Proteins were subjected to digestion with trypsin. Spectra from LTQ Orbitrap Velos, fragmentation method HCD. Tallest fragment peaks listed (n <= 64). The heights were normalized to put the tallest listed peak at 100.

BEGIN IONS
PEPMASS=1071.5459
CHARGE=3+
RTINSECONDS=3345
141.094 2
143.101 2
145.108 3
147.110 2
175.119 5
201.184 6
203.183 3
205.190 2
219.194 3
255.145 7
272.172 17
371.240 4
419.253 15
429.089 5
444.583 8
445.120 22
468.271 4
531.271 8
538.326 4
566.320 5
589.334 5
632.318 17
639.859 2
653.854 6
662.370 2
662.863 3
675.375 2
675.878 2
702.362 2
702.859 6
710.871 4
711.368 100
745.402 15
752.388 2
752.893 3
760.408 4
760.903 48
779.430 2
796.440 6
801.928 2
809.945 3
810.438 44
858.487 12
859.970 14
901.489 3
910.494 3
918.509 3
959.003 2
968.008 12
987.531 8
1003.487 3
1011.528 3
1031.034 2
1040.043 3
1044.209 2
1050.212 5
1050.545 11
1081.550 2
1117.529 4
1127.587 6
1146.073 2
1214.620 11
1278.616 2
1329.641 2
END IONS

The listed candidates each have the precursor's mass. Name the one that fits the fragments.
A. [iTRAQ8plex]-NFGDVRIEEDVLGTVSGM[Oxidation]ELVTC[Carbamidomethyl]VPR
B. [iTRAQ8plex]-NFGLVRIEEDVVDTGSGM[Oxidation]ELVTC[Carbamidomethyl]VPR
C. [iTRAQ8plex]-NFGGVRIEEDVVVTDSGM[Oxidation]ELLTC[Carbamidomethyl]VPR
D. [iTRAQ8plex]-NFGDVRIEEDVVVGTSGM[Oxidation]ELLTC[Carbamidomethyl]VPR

Option C. Looking at matched b and y ions, we get 7 for A, 7 for B, 23 for C and 14 for D.

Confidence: 99%
Peak assignments:
  711.368 b10(2+)
  760.903 b11(2+)
  810.438 b12(2+)
  632.318 y5
  272.172 y2
  419.253 b1
  745.402 y6
  859.970 b13(2+)
  968.008 b15(2+)
  858.487 y7
  1050.545 precursor-64(3+) M+1
  1214.620 y11-64
  531.271 y4
  987.531 y8
  255.145 y2-17
  1127.587 y10-64
  653.854 b9(2+)
  702.859 b10-17(2+)
  589.334 b8(2+)
  1050.212 precursor-64(3+)
  566.320 b2
  175.119 y1
  1117.529 y9-17
  468.271 b6(2+)
  538.326 a2
  371.240 y3
  1040.043 b17(2+)
  901.489 b14-18(2+)
  910.494 b14(2+)
  918.509 b6-17
  752.893 b11-17(2+) M+1
  1011.528 b16(2+)
  959.003 b15-18(2+)
  779.430 b5
  801.928 b12-17(2+)
  702.362 b10-18(2+)
  752.388 b11-17(2+)
  1031.034 b17-18(2+)
  1329.641 y12-64
  1278.616 y11